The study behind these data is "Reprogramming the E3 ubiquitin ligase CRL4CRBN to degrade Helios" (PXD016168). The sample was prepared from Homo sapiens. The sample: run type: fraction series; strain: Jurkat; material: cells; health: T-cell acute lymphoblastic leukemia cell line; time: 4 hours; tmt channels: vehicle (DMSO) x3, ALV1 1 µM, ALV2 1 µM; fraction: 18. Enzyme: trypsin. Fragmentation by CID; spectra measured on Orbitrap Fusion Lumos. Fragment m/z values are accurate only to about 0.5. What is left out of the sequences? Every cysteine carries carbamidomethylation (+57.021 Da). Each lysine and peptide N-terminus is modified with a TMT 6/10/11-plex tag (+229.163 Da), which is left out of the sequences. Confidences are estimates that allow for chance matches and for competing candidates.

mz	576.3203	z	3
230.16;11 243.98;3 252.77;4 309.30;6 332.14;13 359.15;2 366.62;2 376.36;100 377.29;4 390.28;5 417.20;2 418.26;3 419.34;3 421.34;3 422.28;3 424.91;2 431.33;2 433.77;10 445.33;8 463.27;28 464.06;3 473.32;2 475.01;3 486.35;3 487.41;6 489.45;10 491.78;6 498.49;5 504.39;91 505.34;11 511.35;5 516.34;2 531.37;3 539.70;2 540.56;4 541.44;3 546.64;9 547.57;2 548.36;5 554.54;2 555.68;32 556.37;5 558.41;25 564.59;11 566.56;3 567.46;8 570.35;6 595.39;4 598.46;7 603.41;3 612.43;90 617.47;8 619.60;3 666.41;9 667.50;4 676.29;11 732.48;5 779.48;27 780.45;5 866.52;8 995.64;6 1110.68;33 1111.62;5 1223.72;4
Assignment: SFMALSQ(deam)DIQK
Match probability: 99%
Other contenders: n/a
Modifications: deamidation on Q7; Molecular formula: C71[13C]8H129N15[15N]2O23S; Error: +0.8 ppm; Backbone bonds with an ion: 8 of 10; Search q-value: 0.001; Species: Homo sapiens; Precursor neutral mass: 1725.939 Da; Residues whose order the peaks leave open: S1-M3
Fragment assignments:
m/z 252.77: y2²⁺
m/z 309.30: y3²⁺
m/z 376.36: y1
m/z 377.29: y1+i
m/z 390.28: b5²⁺
m/z 431.33: y5²⁺
m/z 433.77: b6²⁺
m/z 475.01: y6²⁺
m/z 486.35: y2-H2O
m/z 487.41: y2-NH3
m/z 489.45: b7-H2O²⁺
m/z 498.49: b7²⁺
m/z 504.39: y2
m/z 505.34: y2+i
m/z 531.37: y7²⁺
m/z 555.68: b8²⁺
m/z 595.39: b3
m/z 603.41: b9-H2O²⁺
m/z 612.43: b9²⁺
m/z 617.47: y3
m/z 666.41: b4
m/z 676.29: b10²⁺
m/z 732.48: y4
m/z 779.48: b5
m/z 780.45: b5+i
m/z 866.52: b6
m/z 995.64: b7
m/z 1110.68: b8
m/z 1111.62: b8+i
m/z 1223.72: b9